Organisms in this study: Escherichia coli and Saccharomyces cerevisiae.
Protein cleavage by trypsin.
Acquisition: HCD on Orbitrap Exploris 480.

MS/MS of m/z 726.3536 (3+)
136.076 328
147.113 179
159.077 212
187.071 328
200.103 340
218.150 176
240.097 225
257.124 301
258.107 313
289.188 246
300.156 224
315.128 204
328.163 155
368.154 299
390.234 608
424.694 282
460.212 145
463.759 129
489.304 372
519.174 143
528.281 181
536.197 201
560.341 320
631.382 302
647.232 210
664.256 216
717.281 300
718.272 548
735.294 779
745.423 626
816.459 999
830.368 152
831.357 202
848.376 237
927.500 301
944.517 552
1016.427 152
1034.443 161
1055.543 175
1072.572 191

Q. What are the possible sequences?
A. QEYDQALADAQQANAAVTAAK 99%

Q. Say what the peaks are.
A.
136.076 imm(Y)
147.113 y1
159.077 internal-AD-28
187.071 internal-AD
200.103 internal-QA
218.150 y2
240.097 b2-18
257.124 internal-QQ
258.107 b2
289.188 y3
300.156 internal-LAD
315.128 internal-DQA
328.163 internal-AQQ
390.234 y4
463.759 y10-18^2
489.304 y5
519.174 b4-17
528.281 y11-17^2
536.197 b4
560.341 y6
631.382 y7
647.232 b5-17
664.256 b5
717.281 b6-18
718.272 b6-17
735.294 b6
745.423 y8
816.459 y9
830.368 b7-18
831.357 b7-17
848.376 b7
927.500 y10-17
944.517 y10
1016.427 b9-18
1034.443 b9
1055.543 y11-17
1072.572 y11

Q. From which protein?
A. Multidrug efflux pump subunit AcrA (acrA, P0AE07, Escherichia coli), residues 141 to 161.

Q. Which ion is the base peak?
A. The peak at m/z 816.459 belongs to y9, i.e. the last 9 residues (ANAAVTAAK), charge 1+.

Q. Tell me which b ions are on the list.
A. b2, b4, b5, b6, b7 and b9.

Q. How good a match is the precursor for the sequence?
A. We calculate m/z 726.3538, so the error is -0.3 ppm.